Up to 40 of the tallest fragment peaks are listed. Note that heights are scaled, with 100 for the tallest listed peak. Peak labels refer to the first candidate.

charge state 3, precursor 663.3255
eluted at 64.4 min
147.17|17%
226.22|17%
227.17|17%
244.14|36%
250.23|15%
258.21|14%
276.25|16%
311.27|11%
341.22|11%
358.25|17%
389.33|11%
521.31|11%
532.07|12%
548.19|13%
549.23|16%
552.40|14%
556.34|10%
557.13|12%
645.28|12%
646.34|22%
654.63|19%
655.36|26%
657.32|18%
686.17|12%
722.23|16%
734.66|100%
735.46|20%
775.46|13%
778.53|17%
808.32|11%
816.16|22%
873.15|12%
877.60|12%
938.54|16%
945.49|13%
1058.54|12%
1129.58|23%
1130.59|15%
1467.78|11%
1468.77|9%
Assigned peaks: 147.17 y1, 244.14 y2-17, 521.31 b4, 548.19 y5, 556.34 y10^2+, 655.36 b11-18^2+, 657.32 p-18^3+, 734.66 y13^2+, 778.53 b13^2+, 877.60 b7, 1467.78 y13, 1468.77 y13 isotope
Proposed sequence: LEM[Dioxidation]DLKDLEAHIDTANK - very low, 35%
Precursor neutral mass: 1986.955 Da

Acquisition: Sample conditions: material: plasma extracellular vesicles. Proteolytic enzyme: trypsin. Instrument = Orbitrap Fusion Lumos; fragmentation = HCD. Fragment masses are of low resolution, good to about 0.5 m/z.